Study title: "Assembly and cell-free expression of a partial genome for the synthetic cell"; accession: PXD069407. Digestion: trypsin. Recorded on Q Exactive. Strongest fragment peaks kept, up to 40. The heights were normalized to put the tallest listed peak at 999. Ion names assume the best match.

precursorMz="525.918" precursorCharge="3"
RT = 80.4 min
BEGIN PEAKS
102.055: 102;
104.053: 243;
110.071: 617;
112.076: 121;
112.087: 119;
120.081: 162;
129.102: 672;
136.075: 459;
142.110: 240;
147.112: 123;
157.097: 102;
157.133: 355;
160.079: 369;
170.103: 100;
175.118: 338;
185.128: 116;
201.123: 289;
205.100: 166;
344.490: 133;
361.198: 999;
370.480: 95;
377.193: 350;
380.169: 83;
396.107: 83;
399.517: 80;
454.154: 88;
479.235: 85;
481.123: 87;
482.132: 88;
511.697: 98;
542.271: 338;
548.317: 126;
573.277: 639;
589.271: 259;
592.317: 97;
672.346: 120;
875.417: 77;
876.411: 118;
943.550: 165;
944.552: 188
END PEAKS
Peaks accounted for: 175.118 y1 +R; 361.198 y2 +W; 573.277 y4 +PD; 672.346 y5 +V; 380.169 int NQH; 479.235 int NQHV; 104.053 M immonium; 110.071 H immonium; 112.087 R-NH3 immonium; 136.075 Y immonium
Putative IDs:
* M(ox)TYLNQHVPDWR, probability 50%
* MTYLNQH(ox)VPDWR, probability 5%
The peaks do not settle the modification site.
Observed mass: 1574.732 Da